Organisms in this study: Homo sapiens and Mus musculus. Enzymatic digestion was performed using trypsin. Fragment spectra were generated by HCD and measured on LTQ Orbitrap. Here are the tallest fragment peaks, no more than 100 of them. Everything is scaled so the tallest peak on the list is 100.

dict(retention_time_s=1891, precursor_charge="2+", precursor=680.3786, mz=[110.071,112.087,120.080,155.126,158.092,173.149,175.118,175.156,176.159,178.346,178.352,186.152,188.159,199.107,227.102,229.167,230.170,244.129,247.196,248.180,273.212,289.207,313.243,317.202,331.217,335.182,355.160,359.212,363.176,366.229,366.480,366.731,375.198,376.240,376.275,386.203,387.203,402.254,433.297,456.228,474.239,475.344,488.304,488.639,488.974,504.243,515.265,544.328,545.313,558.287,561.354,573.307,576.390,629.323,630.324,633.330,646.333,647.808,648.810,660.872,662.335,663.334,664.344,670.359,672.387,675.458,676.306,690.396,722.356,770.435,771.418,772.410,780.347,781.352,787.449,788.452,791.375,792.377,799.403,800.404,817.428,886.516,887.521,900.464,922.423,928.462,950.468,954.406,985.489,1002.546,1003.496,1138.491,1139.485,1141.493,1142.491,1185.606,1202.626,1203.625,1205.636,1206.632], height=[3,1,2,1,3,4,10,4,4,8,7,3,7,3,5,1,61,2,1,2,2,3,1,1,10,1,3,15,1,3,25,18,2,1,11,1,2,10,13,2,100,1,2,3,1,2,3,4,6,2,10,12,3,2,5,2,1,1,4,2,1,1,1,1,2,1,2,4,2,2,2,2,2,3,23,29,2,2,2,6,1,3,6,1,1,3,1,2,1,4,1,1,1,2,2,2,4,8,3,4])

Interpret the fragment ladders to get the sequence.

Precursor record: m/z 680.3786 | charge 2+ | neutral mass 1358.743 Da.

Take water plus a proton (19.018) as the start and read the y series from the C-terminus:
y1 376.275: +357.257 = K(+229.16)
y2 433.297: +57.022 = G
y3 561.354: +128.057 = Q
y4 690.396: +129.042 = E
y5 787.449: +97.053 = P
y6 886.516: +99.067 = V
From the end of the y ladder to the whole peptide (MH+): 473.23 = a gap that could be D + E, or M(+15.99) + P, after taking off the terminal +229.16

Here is the b series, read from the N-terminus and starting from a proton (1.007):
b1 359.212: +358.205 = E with the terminal +229.16
b2 474.239: +115.027 = D
b3 573.307: +99.068 = V
b4 670.359: +97.052 = P
b5 799.403: +129.044 = E
Difference between MH+ less water and the last b ion: 542.34 = an unresolved gap

The peptide in the match is [TMT6plex]-EDVPEQGK[TMT6plex], at 1358.745 Da by calculation.

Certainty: near certain, 99%
Peak assignments: 474.239 is b2, 230.170 is tag ion, 787.449 is y5, 359.212 is b1, 433.297 is y2, 573.307 is b3, 376.275 is y1, 561.354 is y3, 331.217 is a1, 545.313 is a3, 690.396 is y4, 544.328 is y3-NH3, 355.160 is int PEQ, 886.516 is y6, 799.403 is b5, 456.228 is b2-H2O, 672.387 is y4-H2O, 670.359 is b4